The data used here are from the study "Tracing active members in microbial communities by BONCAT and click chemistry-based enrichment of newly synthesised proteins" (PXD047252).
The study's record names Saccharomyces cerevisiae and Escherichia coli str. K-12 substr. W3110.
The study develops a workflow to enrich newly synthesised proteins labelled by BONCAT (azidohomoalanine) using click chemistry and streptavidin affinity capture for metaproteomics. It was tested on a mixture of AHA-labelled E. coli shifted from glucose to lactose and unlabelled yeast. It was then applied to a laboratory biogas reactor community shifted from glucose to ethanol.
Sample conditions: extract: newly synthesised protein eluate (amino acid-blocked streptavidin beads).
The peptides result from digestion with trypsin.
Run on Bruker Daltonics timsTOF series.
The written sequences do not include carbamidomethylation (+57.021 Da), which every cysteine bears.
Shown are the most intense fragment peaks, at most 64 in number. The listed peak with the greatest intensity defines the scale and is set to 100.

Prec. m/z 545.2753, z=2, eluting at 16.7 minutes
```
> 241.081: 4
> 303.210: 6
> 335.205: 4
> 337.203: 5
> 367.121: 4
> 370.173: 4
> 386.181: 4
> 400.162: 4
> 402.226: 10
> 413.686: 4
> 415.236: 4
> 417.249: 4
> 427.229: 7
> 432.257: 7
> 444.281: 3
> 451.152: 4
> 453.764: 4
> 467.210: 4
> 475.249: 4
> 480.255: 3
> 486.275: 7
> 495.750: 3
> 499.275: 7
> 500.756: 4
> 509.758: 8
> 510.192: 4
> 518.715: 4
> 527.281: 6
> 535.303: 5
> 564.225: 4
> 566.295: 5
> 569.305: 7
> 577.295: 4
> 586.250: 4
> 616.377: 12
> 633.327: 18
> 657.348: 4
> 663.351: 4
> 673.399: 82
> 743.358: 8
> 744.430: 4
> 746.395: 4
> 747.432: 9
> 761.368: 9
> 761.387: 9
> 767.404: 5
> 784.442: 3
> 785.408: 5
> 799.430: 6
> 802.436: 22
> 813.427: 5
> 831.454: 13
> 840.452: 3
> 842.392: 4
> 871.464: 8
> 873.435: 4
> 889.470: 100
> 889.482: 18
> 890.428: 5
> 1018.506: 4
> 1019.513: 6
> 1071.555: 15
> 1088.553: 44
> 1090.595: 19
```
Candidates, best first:
1) AESEGAIERK, probability 0.99
Molecular formula: C44H76N14O18
Calculated mass: 1088.5462 Da
Mass error: -9.3 ppm
Intensity explained: 44%
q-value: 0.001
From protein: Transaldolase B (talB, P0A871)
Position in protein: 253-262
Species: Escherichia coli
Specificity: one end was not made by the enzyme
Residues the ladder does not order: A6-I7, R9-K10
Labelled peaks:
- y2, 303.210
- y3, 432.257
- y5, 616.377
- y6, 673.399
- y6 2+, 337.203
- y7, 802.436
- y8, 889.470
- y9, 1018.506
- y9 2+, 509.758
- y3-NH3, 415.236
- y7-H2O, 784.442
- y7-NH3, 785.408
- y8-H2O, 871.464
- y9-H2O 2+, 500.756